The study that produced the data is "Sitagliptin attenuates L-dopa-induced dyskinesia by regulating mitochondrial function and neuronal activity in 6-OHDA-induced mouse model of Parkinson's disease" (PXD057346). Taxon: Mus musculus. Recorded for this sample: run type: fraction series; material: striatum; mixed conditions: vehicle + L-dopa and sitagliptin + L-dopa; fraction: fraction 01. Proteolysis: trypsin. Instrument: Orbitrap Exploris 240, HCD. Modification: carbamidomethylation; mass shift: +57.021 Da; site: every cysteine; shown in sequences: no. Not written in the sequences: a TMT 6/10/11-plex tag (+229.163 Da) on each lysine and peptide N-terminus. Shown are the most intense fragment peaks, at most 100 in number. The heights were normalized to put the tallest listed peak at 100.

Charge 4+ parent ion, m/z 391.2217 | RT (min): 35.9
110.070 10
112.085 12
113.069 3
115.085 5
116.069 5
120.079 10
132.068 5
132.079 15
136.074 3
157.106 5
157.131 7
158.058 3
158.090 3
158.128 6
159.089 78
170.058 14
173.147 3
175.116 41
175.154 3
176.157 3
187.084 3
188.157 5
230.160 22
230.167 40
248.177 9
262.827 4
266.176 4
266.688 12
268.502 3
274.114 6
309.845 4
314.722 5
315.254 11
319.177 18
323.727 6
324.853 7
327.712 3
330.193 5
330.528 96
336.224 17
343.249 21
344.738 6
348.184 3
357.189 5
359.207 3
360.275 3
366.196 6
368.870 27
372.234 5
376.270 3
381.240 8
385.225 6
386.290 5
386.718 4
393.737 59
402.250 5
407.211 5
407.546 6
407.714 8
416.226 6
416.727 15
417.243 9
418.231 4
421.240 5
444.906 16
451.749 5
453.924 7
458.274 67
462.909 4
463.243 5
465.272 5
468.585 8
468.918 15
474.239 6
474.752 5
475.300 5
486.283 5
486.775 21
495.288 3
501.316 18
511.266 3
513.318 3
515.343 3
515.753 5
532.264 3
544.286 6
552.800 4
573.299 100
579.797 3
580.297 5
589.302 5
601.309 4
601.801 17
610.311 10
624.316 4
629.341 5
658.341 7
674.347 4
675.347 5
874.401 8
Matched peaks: {"175.116": "y1", "266.688": "y2^2", "344.738": "y3^2", "230.160": "y3^3", "402.250": "y4^2", "268.502": "y4^3", "495.288": "y5^2", "330.528": "y5^3", "552.800": "y6^2", "368.870": "y6^3", "610.311": "y7^2", "407.211": "y7^3", "343.249": "b1", "458.274": "b2", "573.299": "b3", "874.401": "b5", "515.753": "b6^2", "157.106": "y1-18", "158.090": "y1-17", "515.343": "y2-17", "336.224": "y3-17^2", "393.737": "y4-17^2", "486.283": "y5-18^2", "486.775": "y5-17^2", "544.286": "y6-17^2", "601.309": "y7-18^2", "601.801": "y7-17^2", "315.254": "a1", "386.718": "precursor-18^4", "112.085": "immonium R-17", "159.089": "immonium W", "230.167": "intact tag", "407.546": "y7^3 iso1"}
Leading candidate: LDDWDRKR 0.99
Calculated mass: 1560.8778 Da
Matched intensity: 64%
Bond coverage: 7 of 7
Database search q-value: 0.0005
Stretches of unproven order: none